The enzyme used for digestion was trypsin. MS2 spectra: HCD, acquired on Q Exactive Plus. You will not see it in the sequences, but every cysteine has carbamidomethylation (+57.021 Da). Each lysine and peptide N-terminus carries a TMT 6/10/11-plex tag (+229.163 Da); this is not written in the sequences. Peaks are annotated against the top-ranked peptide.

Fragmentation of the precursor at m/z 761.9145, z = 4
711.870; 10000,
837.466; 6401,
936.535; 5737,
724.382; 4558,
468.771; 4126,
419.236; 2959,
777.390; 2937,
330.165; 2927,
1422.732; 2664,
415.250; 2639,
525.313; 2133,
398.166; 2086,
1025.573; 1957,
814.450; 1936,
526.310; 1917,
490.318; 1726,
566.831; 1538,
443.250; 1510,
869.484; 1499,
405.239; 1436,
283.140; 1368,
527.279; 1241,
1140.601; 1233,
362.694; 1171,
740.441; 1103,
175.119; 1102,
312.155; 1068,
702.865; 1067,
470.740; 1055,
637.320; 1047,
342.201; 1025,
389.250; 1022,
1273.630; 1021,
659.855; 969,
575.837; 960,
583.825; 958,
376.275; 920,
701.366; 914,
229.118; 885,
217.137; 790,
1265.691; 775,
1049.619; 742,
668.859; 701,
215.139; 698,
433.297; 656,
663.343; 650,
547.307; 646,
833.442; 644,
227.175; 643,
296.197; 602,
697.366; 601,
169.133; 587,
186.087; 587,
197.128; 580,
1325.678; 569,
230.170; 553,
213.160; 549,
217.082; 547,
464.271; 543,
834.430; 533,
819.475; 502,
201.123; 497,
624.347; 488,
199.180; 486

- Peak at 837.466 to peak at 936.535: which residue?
  The step is 99.069; valine (V) has residue mass 99.068 and matches it.

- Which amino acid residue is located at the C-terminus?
  R, that is, arginine.

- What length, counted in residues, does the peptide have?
  26 residues in total.

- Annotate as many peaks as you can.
    175.119 y1
  389.250 y3
  526.310 y4
  740.441 y6
  869.484 y7
  1025.573 y9
  1140.601 y10
  1325.678 y12
  663.343 y12++
  1422.732 y13
  711.870 y13++
  777.390 y14++
  415.250 b2
  724.382 b5
  837.466 b6
  936.535 b7
  1049.619 b8
  1265.691 b10
  702.865 y13-H2O++
  186.087 int(GQ)
  197.128 int(IT-H2O)
  199.180 int(II-CO)
  201.123 int(DI-CO)
  213.160 int(IV)
  215.139 int(IT)
  217.082 int(TD)
  227.175 int(II)
  229.118 int(DI)
  283.140 int(PGQ)
  312.155 int(ITD-H2O)
  330.165 int(ITD)
  342.201 int(DII)
  398.166 int(PGQD)
  443.250 int(ITDI)
  230.170 intact tag

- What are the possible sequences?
  ANPPDIVITDIIMPGQDGVETIHTIR (secure, 99%)